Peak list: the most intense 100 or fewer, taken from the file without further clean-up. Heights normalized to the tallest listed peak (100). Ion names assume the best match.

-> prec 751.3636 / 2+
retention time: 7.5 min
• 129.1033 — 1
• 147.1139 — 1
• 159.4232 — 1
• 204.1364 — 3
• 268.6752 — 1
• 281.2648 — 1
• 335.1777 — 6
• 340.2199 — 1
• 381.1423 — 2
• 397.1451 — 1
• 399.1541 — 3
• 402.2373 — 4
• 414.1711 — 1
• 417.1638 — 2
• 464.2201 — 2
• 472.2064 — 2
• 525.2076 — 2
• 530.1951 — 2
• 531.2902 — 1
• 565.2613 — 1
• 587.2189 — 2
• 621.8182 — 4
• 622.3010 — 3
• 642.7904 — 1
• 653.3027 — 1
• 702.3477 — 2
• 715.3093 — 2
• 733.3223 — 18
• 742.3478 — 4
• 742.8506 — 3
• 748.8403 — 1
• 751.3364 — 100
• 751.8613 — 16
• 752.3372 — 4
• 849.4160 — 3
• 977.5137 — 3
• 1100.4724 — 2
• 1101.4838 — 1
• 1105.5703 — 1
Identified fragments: 129.1033: y1-H2O, 147.1139: y1, 397.1451: b4, 402.2373: y4, 525.2076: b5, 621.8182: y11^2+, 642.7904: b12^2+, 653.3027: b6, 702.3477: y7, 742.3478: p-H2O^2+, 742.8506: p-H2O^2+ 13C, 849.4160: y8, 977.5137: y9, 1100.4724: b10, 1101.4838: b10 13C, 1105.5703: y10
What it could be:
  SGDHQKFGNEPSAK | 0.99
PTMs: none; Chemical formula: C63H96N20O23; Calculated mass: 1500.6957 Da; Share of listed intensity explained: 17%; Bond coverage: 8 of 13; From protein: Methylenetetrahydrofolate reductase (SAMN02745219_00964, A0A1M6DLP4); Protein positions: 108-121; Order taken from the database: S1-D3, G8-E10, P11-S12

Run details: Sample origin: Desulfofundulus sp. TPOSR. Recorded for this sample: strain: TPOSR (DSM 110707); genome: GCF_011393055.1; material: cells; treatment: methanol (20 mM) as electron donor; time: mid-exponential phase. Digestion was done with trypsin. The measurements used Orbitrap Exploris 480 as the mass spectrometer and HCD for fragmentation.